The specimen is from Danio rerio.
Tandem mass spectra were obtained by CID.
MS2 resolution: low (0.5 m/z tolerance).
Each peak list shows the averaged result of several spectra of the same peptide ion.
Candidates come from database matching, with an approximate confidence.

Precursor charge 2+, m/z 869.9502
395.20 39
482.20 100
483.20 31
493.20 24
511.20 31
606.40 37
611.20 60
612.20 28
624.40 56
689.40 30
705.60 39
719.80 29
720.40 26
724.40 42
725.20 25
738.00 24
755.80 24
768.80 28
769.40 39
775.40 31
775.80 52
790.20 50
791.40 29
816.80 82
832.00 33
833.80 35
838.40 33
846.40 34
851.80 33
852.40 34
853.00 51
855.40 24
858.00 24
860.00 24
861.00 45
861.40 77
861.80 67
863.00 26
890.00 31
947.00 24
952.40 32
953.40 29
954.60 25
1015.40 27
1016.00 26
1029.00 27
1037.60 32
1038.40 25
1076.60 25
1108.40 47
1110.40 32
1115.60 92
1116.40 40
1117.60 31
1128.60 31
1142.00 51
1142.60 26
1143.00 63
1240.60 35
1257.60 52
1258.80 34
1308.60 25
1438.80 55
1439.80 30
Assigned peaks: 395.20 = y3 +TM(ox)K | 482.20 = y4 +S | 611.20 = y5 +E | 724.40 = y6 +L | 952.40 = y8 +DL | 1115.60 = y9 +Y | 1438.80 = y12 +PLL | 719.80 = y12^2+ | 511.20 = b6 | 624.40 = b7 +L | 1128.60 = b11 | 1257.60 = b12 +E | 493.20 = b6-H2O | 606.40 = b7-H2O | 769.40 = b8-H2O | 861.00 = precursor-H2O^2+ | 483.20 = y4 iso1 | 612.20 = y5 iso1 | 1116.40 = y9 iso1 | 1439.80 = y12 iso1
Candidate: AAASPLLYDLLESTM(ox)K
Confidence: very strong, 99%
Calculated monoisotopic mass: 1737.8859 Da
Share of listed intensity explained: 37%